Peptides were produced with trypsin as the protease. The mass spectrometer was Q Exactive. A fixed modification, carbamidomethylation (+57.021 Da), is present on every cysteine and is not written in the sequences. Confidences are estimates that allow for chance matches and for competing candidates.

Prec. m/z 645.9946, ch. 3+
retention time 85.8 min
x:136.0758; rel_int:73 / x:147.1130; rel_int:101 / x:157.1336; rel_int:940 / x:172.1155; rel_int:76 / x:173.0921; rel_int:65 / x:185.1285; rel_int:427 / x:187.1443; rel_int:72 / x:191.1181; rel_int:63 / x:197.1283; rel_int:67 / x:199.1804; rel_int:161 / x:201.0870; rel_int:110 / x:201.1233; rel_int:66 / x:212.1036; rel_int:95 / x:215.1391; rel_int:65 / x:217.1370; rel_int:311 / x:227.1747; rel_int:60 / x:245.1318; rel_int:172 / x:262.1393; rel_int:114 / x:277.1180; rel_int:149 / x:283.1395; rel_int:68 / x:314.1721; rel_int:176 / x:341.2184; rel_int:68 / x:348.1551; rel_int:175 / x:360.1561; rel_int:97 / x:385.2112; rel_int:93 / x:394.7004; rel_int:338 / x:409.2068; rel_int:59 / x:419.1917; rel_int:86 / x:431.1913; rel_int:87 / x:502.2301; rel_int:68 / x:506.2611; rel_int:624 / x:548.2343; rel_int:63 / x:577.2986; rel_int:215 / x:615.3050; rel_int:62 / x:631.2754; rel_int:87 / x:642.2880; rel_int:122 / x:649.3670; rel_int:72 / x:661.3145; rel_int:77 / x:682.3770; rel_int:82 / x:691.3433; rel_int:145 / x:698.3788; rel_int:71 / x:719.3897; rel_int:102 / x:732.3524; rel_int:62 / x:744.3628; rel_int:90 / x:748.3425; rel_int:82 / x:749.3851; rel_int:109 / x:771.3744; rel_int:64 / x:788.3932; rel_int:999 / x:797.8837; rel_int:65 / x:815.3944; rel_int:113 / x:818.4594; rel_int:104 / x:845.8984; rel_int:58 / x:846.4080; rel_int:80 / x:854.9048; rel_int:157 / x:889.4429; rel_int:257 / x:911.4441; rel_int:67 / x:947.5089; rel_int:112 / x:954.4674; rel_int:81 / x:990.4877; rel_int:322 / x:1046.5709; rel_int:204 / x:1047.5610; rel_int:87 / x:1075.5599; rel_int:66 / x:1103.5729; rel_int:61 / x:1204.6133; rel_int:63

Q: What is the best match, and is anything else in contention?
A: AIEAFEATLTTPNAPFDK (confidence 99%)

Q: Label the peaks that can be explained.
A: 147.1130 = y1 | 157.1336 = a2 | 173.0921 = internal-AT | 185.1285 = b2 | 187.1443 = internal-TL-CO | 197.1283 = internal-TL-H2O | 201.0870 = internal-EA | 212.1036 = internal-PN | 215.1391 = internal-TL | 262.1393 = y2 | 277.1180 = internal-FE | 283.1395 = internal-PNA | 314.1721 = b3 | 348.1551 = internal-EAF | 360.1561 = internal-PFD | 385.2112 = b4 | 394.7004 = y7^2+ | 409.2068 = y3 | 419.1917 = internal-AFEA | 431.1913 = internal-APFD | 506.2611 = y4 | 577.2986 = y5 | 642.2880 = internal-PNAPFD | 661.3145 = b6 | 691.3433 = y6 | 732.3524 = b7 | 771.3744 = y7-NH3 | 788.3932 = y7 | 815.3944 = b8-H2O | 889.4429 = y8 | 990.4877 = y9 | 1103.5729 = y10 | 1204.6133 = y11

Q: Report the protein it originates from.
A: Cytochrome-c peroxidase (F7D13_15315, A0ABX6EKG8, Methylocystis rosea), residues 178 to 195 (not unique: other genes encoding it, 1).

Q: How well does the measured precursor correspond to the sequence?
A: Calculated m/z 645.9948 implies an error of -0.3 ppm.